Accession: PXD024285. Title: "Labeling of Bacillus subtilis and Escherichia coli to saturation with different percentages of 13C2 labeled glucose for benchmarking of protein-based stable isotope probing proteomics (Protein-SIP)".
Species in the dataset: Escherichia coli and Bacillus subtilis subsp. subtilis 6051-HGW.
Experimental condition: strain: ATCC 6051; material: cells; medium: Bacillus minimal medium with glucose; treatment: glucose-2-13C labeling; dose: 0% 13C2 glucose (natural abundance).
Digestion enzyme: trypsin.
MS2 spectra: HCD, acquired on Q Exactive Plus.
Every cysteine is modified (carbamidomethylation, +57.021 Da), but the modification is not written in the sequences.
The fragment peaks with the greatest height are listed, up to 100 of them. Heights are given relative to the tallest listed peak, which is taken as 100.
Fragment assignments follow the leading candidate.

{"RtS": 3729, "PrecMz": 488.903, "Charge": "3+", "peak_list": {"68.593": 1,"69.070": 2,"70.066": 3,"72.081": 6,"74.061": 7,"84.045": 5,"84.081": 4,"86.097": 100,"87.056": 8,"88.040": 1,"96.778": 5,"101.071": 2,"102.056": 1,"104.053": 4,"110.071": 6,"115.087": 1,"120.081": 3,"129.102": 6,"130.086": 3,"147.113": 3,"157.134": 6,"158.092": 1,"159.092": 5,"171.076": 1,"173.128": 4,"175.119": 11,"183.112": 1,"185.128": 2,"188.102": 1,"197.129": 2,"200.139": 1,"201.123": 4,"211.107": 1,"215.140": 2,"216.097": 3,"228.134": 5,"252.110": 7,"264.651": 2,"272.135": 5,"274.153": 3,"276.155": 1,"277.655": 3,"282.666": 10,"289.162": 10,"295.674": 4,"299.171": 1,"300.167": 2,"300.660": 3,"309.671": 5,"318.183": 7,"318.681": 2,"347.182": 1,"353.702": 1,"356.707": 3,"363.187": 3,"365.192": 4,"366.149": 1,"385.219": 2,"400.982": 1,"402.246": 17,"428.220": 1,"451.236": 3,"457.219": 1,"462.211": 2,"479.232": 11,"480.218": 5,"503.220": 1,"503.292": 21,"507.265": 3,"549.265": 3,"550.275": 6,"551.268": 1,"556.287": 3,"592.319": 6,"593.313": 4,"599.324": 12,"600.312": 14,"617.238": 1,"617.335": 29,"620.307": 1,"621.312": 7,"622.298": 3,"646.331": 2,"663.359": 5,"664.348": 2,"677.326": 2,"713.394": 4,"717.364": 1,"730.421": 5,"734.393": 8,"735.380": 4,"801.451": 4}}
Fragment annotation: 72.08 (Imm-V), 74.06 (y(1)++), 84.05 (Imm-E-H2O), 84.08 (Imm-K-NH3), 102.06 (Imm-E), 104.05 (Imm-M), 110.07 (Imm-H), 120.08 (Imm-F), 129.10 (y(1)-H2O+), 130.09 (y(1)-NH3+), 147.11 (y(1)+), 159.09 (Imm-W), 276.16 (y(2)+), 363.19 (y(3)+), 457.22 (b(4)+), 549.27 (y(4)+), 556.29 (b(5)+), 620.31 (y(5)+), 677.33 (y(6)+)
Interpretation: TAHFVMTGAWSEK [90%]
Modifications: none | Formula: C66H97N17O19S | Theoretical neutral mass: 1463.6867 Da | Intensity explained: 14% | Species: Bacillus subtilis
Looks chimeric with: INHNIAALNTLNR (3+), giving 175.12 (y(1)+), 228.13 (b(2)+), 289.16 (y(2)+), 365.19 (b(3)+), 402.25 (y(3)+), 479.23 (b(4)+), 503.29 (y(4)+), 592.32 (b(5)+), 617.34 (y(5)+), 663.36 (b(6)+), 730.42 (y(6)+), 734.39 (b(7)+)